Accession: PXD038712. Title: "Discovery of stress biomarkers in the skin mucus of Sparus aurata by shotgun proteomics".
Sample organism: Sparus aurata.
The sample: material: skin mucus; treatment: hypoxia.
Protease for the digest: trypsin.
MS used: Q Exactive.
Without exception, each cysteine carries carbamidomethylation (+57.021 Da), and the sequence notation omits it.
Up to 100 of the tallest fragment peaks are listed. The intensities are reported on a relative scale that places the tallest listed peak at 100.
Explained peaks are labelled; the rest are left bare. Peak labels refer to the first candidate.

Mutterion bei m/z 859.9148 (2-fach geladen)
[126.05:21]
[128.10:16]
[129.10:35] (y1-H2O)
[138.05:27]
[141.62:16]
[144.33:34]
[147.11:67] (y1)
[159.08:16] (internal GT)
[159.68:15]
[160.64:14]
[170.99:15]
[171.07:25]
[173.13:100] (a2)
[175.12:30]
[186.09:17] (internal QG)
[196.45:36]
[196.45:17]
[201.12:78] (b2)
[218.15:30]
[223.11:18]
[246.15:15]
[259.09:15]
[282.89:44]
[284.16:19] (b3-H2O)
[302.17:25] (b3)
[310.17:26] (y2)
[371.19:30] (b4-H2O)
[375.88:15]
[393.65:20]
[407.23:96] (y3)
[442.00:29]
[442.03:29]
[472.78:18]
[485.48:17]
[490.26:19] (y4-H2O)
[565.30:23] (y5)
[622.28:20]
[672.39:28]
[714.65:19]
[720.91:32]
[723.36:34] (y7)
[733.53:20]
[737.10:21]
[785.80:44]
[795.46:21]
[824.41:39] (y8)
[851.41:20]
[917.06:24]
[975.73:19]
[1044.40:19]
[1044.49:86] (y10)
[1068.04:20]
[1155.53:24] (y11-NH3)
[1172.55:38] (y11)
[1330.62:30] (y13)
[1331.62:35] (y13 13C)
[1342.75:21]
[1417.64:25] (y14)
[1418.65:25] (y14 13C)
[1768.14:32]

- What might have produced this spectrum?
  SLTSGTQGYTSAGTPYK [99%]